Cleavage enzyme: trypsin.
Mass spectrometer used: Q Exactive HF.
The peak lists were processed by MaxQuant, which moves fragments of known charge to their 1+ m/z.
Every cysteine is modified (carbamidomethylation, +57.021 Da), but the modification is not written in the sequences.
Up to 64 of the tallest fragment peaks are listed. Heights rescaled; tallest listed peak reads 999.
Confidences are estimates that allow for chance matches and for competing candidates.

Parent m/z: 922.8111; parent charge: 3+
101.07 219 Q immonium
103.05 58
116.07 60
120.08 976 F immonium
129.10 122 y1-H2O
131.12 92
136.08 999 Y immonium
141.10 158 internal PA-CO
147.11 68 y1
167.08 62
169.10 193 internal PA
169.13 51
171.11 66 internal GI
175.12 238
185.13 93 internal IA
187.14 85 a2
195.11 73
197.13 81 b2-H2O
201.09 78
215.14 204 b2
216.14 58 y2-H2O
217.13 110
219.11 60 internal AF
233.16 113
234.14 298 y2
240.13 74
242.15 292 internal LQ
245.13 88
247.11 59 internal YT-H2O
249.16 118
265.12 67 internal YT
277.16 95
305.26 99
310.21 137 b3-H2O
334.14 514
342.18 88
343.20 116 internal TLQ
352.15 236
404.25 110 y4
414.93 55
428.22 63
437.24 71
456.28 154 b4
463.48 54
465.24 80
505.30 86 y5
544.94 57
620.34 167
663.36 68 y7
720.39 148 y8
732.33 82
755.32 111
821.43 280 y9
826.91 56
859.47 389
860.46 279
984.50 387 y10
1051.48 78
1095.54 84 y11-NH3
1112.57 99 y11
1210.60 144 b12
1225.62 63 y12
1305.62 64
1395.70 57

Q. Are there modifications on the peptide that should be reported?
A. Nope.

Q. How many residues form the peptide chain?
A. Length: 27 residues.

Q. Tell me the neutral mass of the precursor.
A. By the relation M = (m/z − 1.00728) × 3, M is 2765.411 Da.

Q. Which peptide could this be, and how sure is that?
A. LTLQPATTGPDDIAFLQYTGGTTGISK
Reliability: 0.99
Could also be: n/a

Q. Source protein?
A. Long-chain-fatty-acid--CoA ligase (fadD3, Q0K6K9), residues 195 to 221.